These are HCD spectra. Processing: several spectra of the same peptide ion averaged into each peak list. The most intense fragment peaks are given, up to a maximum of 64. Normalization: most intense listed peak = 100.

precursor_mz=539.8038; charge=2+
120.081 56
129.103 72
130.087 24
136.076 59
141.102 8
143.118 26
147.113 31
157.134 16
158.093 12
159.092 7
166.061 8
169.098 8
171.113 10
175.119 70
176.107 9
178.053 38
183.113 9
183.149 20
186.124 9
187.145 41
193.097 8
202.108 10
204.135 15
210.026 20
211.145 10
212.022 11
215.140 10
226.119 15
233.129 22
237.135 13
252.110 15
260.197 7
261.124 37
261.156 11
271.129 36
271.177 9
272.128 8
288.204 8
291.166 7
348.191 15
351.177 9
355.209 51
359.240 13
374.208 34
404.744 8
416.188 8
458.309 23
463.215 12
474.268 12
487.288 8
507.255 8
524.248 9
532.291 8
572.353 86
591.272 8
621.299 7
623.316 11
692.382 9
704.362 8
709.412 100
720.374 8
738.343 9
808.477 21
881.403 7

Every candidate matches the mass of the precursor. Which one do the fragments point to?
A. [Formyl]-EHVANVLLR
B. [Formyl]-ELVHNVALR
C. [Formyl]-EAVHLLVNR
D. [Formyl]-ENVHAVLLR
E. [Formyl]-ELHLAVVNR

B fits best. Ion types: b and y; matched: 2 for A, 13 for B, 1 for C, 2 for D and 5 for E.

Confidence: very high, 99%
Explained peaks: 158.093 -> y1-NH3 | 175.119 -> y1 | 271.129 -> b2 | 271.177 -> y2-NH3 | 272.128 -> b2 isotope | 288.204 -> y2 | 351.177 -> internal VHN | 355.209 -> y6^2+ | 359.240 -> y3 | 404.744 -> y7^2+ | 458.309 -> y4 | 507.255 -> b4 | 572.353 -> y5 | 621.299 -> b5 | 692.382 -> y6-NH3 | 709.412 -> y6 | 720.374 -> b6 | 808.477 -> y7